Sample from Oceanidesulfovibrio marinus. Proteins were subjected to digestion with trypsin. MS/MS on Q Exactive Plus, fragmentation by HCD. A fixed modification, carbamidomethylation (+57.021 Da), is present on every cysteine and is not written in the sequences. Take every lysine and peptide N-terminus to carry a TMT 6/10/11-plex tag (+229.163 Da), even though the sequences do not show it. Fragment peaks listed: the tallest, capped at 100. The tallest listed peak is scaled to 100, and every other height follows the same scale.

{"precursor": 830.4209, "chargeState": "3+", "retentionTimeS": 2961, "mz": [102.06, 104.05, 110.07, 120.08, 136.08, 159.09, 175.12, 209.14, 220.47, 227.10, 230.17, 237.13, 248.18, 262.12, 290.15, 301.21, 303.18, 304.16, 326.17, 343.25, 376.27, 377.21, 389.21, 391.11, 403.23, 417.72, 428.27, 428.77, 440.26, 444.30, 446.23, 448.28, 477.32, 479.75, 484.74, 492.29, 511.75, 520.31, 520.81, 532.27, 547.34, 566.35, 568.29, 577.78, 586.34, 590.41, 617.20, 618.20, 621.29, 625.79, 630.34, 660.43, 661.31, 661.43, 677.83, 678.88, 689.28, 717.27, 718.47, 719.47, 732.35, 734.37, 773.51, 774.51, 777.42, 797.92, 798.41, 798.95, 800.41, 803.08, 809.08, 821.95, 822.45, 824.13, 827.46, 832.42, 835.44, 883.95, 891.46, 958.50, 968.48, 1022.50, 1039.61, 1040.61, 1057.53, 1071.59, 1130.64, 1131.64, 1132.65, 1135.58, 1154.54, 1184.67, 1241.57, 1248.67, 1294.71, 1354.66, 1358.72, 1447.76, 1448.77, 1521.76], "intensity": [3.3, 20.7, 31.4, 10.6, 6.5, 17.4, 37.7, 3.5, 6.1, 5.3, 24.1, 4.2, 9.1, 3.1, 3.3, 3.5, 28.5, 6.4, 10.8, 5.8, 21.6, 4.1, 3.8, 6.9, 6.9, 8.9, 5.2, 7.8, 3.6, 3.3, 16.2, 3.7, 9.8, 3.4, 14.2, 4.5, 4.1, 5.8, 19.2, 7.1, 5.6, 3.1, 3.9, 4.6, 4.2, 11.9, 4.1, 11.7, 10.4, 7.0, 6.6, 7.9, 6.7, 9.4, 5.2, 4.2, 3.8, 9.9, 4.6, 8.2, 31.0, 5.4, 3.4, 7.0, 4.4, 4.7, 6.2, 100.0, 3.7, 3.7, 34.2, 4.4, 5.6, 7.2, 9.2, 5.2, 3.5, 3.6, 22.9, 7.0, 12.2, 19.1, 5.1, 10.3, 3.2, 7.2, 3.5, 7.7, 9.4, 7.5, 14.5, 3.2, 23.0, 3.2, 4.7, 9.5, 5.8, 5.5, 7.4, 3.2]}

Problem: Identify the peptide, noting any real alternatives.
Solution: M(ox)GPVFGGMLLSGEHVAEEIDR (firm, 99%)

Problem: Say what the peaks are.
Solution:
102.06  imm E
104.05  imm M
110.07  imm H
120.08  imm F
175.12  y1
230.17  tag ion
262.12  int(FGG)
290.15  y2
377.21  b1
403.23  y3
484.74  y8 2+
532.27  y4
566.35  b4-CH4SO
577.78  y10 2+
621.29  y11 2+
630.34  b4
661.31  y5
677.83  y12 2+
732.35  y6
734.37  y13 2+
777.42  b5
809.08  prec-CH4SO 3+
827.46  b7-CH4SO
891.46  b7
958.50  b8-CH4SO
968.48  y8
1022.50  b8
1071.59  b9-CH4SO
1135.58  b9
1154.54  y10
1184.67  b10-CH4SO
1241.57  y11
1248.67  b10
1354.66  y12
1521.76  b13